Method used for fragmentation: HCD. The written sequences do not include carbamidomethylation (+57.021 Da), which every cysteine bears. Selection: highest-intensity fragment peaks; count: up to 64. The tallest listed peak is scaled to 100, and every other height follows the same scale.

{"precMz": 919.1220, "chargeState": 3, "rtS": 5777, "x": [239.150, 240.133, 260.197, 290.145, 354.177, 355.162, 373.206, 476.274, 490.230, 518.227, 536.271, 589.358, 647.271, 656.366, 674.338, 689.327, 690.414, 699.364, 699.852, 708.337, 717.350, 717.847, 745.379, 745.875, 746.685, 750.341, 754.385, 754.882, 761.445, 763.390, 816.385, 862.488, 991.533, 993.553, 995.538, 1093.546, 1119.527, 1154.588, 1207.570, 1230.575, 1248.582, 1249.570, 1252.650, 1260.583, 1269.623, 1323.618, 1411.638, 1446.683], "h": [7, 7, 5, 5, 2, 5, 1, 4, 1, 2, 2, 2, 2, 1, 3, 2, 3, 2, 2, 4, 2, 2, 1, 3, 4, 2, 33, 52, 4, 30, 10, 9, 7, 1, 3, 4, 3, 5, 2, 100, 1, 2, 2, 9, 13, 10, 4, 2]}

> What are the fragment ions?
| m/z | ion |
|---|---|
| 260.197 | y2 |
| 476.274 | y4 |
| 589.358 | y5 |
| 690.414 | y6 |
| 699.364 | y12(2+) |
| 754.385 | y13-18(2+) |
| 754.882 | y13-17(2+) |
| 761.445 | y7 |
| 763.390 | y13(2+) |
| 862.488 | y8 |
| 991.533 | y9 |
| 1154.588 | y10 |
| 1230.575 | b10 |
| 1248.582 | b21(2+) |
| 1269.623 | y11 |

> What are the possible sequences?
[Acetyl]-WTDGKEAMLRQKDYETATLSEIK
Assignment confidence: almost certain, 99%
Alternative assignments: none in contention

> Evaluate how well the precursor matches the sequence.
Since the calculated m/z is 919.1251, the error works out to -3.4 ppm.

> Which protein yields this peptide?
Alpha-actinin-1 (ACTN1, P12814), residues 409 to 431.

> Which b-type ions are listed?
b10 and b21.